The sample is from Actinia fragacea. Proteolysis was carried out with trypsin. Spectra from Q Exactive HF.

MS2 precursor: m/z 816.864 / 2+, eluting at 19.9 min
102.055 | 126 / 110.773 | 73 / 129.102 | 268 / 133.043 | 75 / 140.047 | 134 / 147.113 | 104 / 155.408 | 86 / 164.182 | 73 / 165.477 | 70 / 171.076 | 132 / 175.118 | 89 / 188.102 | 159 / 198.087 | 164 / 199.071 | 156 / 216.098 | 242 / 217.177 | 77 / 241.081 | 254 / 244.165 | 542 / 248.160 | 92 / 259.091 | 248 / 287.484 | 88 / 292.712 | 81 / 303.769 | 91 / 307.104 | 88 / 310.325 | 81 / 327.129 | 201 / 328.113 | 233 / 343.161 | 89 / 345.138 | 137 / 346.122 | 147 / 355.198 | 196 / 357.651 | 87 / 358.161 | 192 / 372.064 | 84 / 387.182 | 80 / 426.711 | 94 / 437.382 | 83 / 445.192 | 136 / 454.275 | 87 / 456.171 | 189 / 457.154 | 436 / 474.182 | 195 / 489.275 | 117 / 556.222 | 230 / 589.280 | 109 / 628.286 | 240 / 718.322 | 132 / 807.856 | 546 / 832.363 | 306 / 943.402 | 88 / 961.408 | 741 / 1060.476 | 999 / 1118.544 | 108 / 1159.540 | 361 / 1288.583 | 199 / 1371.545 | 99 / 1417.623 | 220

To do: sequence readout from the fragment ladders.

A neutral mass of 1631.713 Da follows from the precursor at m/z 816.864 with charge 2+.

y-ion ladder, read starting at the C-terminus, from H2O plus a proton (19.018):
y1 147.113: +128.095 = K
y2 244.165: +97.052 = P
y ion 589.280: +345.115 = a gap, not read here
y ion 718.322: +129.042 = E
y ion 832.363: +114.041 = N
y ion 961.408: +129.045 = E
y ion 1060.476: +99.068 = V
y ion 1159.540: +99.064 = V
y ion 1288.583: +129.043 = E
y ion 1417.623: +129.040 = E
The whole peptide (MH+) lies 215.10 above the last y ion, matching a gap that may be N + T, or Q + S (this step gives no order)

Reading from the N-terminal end, the b series starts at a proton (1.007):
b2 216.098: +215.091 = a gap that may be N + T, or Q + S (this step gives no order)
b3 345.138: +129.040 = E
b4 474.182: +129.044 = E

These singly charged ions give only part of the sequence: {215.091}EEVVENE{345.115}PK.

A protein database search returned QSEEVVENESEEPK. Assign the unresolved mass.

QS weighs 215.091, for the gap of 215.091.
SEE weighs 345.117, for the gap of 345.115.
Peptide mass: 1631.716 Da (calculated).

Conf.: 99%
Peaks accounted for: 102.055: E immonium | 129.102: y1-H2O | 147.113: y1 | 188.102: a2 | 198.087: b2-H2O | 199.071: b2-NH3 | 216.098: b2 | 241.081: int(EE-H2O) | 244.165: y2 | 259.091: int(EE) | 327.129: b3-H2O | 328.113: b3-NH3 | 343.161: int(VEN) | 345.138: b3 | 346.122: int(SEE) | 355.198: y3-H2O | 358.161: int(EEV) | 445.192: int(SEEV) | 456.171: b4-H2O | 457.154: b4-NH3 | 474.182: b4 | 556.222: b5-NH3 | 589.280: y5 | 718.322: y6 | 807.856: precursor-H2O^2+ | 832.363: y7 | 943.402: y8-H2O | 961.408: y8 | 1060.476: y9 | 1159.540: y10 | 1288.583: y11 | 1371.545: b12-H2O | 1417.623: y12